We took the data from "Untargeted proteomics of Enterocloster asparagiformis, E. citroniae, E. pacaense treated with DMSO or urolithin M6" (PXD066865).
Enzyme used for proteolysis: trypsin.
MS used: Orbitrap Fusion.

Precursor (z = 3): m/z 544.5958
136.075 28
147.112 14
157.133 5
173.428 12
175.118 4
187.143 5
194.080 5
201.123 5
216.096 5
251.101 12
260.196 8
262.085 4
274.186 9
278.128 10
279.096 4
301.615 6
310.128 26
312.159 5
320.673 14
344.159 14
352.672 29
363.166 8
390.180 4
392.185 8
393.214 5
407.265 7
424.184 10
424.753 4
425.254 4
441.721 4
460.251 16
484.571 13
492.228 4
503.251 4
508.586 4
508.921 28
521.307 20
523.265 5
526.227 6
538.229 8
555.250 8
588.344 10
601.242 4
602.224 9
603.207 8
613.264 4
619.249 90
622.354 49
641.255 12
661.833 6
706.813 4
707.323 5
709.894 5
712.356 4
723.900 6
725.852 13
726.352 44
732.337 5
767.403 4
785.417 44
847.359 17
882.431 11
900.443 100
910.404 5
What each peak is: 900.443 [y7], 619.249 [b5], 622.354 [y5], 785.417 [y6], 136.075 [imm Y], 310.128 [b5^2], 521.307 [y4], 847.359 [b7], 147.112 [y1], 251.101 [internal-DY-CO], 882.431 [y7-H2O], 424.184 [b7^2], 602.224 [b5-NH3], 555.250 [b5-CH4SO], 363.166 [internal-TNF], 260.196 [y2], 407.265 [y3], 301.615 [b5-NH3^2], 526.227 [internal-YTNF], 732.337 [b6], 393.214 [y6^2], 216.096 [internal-TN], 523.265 [parent-CH4SO^3], 279.096 [internal-DY], 441.721 [y7-H2O^2], 613.264 [b10^2], 767.403 [y6-H2O], 601.242 [b5-H2O], 262.085 [b2], 390.180 [b3]
Putative peptide: M[+15.9949]NKNDIDYTNFIK
Estimated probability: 0.99
Formula: C71H110N18O24S
Calculated monoisotopic mass: 1630.7661 Da
Bond coverage: 10 of 12
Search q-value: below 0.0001
Source protein: UPF0597 protein ABID13_002835 (ABID13_002835, A0A3E2VS49)
Residues: 1-13
Protein's organism: Enterocloster citroniae